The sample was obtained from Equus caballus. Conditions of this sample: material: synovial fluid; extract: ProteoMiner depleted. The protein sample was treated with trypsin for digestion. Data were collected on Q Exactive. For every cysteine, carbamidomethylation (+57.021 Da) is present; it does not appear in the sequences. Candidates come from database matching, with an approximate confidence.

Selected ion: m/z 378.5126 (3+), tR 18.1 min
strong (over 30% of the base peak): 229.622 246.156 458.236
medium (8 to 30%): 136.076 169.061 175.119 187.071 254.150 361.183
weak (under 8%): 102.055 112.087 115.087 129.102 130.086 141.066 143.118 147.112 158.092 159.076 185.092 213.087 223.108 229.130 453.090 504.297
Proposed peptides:
  M(+15.99)ARDWPDAR (0.90)
  MARDW(+15.99)PDAR (0.05)
Positional isomers that this scan does not fully resolve.
Modified residues: oxidation on M1
Calculated monoisotopic mass: 1132.5084 Da
Precursor mass error: +6.7 ppm
Backbone bonds with an ion: 4 of 8
Neutral mass: 1132.516 Da
Residues whose order the peaks leave open: M1-W5
Identified fragments (top candidate): 112.09 [imm R-NH3], 158.09 [y1-NH3], 159.08 [internal DA-CO], 175.12 [y1], 185.09 [internal PD-CO], 187.07 [internal DA], 213.09 [internal PD], 229.13 [y2-NH3], 229.62 [y4 2+], 246.16 [y2], 361.18 [y3], 458.24 [y4]